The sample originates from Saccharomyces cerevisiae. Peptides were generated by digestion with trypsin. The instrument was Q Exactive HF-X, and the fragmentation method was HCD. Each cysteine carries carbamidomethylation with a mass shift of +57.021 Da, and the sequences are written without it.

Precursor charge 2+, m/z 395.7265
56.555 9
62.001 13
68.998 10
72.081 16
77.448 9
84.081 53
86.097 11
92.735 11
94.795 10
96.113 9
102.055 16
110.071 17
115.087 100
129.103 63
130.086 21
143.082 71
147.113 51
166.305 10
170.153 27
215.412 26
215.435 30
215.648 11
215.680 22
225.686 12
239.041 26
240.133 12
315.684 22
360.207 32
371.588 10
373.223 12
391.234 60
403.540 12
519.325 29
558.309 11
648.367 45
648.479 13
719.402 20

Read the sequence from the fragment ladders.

Neutral mass 789.438 Da (precursor m/z 395.7265, 2+).

y ladder as read from the C-terminus, with water plus a proton (19.018) as the base:
y1 147.113: +128.095 = K
y3 391.234: +244.121 = a gap that fits F + P, or L/I + M (order open)
y4 519.325: +128.091 = K
y5 648.367: +129.042 = E
y6 719.402: +71.035 = A
What remains between the final y ion and the whole peptide (MH+)? 71.04 = A

So far the sequence reads AAEK[gap 244.121]K, with masses in place of the unread parts.

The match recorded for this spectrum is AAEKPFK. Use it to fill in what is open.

PF weighs 244.121, for the gap of 244.121.
Calculated mass 789.438 Da; observed 789.438 Da.

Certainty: 0.98
Fragment matches:
* 147.11 = y1+
* 391.23 = y3+
* 519.33 = y4+
* 648.37 = y5+
* 719.40 = y6+
* 360.21 = y6++
* 143.08 = b2+
* 129.10 = y1-H2O+
* 130.09 = y1-NH3+
* 373.22 = y3-H2O+
* 315.68 = y5-H2O++
* 240.13 = b5-H2O++
* 115.09 = a2+
* 84.08 = K-NH3 immonium
* 102.06 = E immonium